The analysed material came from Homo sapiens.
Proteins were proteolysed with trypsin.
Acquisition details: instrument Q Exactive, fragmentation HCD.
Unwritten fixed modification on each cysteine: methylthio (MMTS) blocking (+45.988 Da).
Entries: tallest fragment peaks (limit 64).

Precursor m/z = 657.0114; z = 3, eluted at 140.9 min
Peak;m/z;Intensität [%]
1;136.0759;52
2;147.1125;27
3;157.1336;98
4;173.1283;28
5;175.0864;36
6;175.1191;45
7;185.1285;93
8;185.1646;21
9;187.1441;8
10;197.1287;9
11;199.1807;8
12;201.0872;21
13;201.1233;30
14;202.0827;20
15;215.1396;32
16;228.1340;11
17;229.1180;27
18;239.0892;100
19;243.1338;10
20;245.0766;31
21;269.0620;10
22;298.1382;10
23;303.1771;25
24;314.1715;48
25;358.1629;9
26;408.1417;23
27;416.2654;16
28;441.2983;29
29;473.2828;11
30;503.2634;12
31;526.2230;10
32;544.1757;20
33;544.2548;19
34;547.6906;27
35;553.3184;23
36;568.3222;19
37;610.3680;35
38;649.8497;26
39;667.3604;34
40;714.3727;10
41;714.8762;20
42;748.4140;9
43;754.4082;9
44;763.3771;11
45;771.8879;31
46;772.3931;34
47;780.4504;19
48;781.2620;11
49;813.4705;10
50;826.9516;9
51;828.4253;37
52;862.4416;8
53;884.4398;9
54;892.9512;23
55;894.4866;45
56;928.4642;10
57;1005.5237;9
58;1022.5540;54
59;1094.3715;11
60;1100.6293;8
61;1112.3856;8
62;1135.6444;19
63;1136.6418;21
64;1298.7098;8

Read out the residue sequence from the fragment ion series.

The precursor sits at m/z 657.0114 with charge 3+, so the neutral mass is 1968.012 Da.

From the C-terminus, the y series, with water plus one proton (19.018) as its origin:
y1 175.1191: +156.1013 = R
y2 303.1771: +128.0580 = Q
y3 416.2654: +113.0883 = L/I
y4 553.3184: +137.0530 = H
y5 667.3604: +114.0420 = N
y6 780.4504: +113.0900 = L/I
y7 894.4866: +114.0362 = N
y8 1022.5540: +128.0674 = Q
y9 1135.6444: +113.0904 = L/I
y10 1298.7098: +163.0654 = Y
Remaining mass between the last y ion and MH+: 670.31 = a stretch of undetermined residues

Reading the b ions from the N-terminus, with a proton (1.007) as the start:
b2 185.1285: +184.1212 = a gap that may be A + L/I (this step gives no order)
b3 314.1715: +129.0430 = E

Between the cleavages of b 314.1715 and y 1298.7098, by the precursor mass: 357.15 = a stretch of undetermined residues

Putting the steps together: <gap 184.1212>E<gap 357.15>YLQNLNHLQR. This is not a full sequence. Each L may be isoleucine.

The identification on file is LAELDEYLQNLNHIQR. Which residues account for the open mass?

LA weighs 184.121, for the gap of 184.1212.
LDE weighs 357.154, for the gap of 357.15.
The peptide's calculated mass is 1968.006 Da.

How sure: 99%
Fragment annotation: 175.1191 = y1 | 303.1771 = y2 | 416.2654 = y3 | 553.3184 = y4 | 667.3604 = y5 | 780.4504 = y6 | 894.4866 = y7 | 1022.5540 = y8 | 1135.6444 = y9 | 568.3222 = y9^2 | 1298.7098 = y10 | 649.8497 = y10^2 | 714.3727 = y11^2 | 771.8879 = y12^2 | 828.4253 = y13^2 | 892.9512 = y14^2 | 928.4642 = y15^2 | 185.1285 = b2 | 314.1715 = b3 | 1005.5237 = y8-NH3 | 503.2634 = y8-NH3^2 | 763.3771 = y12-NH3^2 | 884.4398 = y14-NH3^2 | 157.1336 = a2 | 201.0872 = int AE | 201.1233 = int LD-CO | 215.1396 = int EL-CO | 228.1340 = int NL | 229.1180 = int LD | 243.1338 = int EL | 245.0766 = int DE | 358.1629 = int ELD | 408.1417 = int DEY | 136.0759 = imm. Y | 772.3931 = y12^2 isotope | 1136.6418 = y9 isotope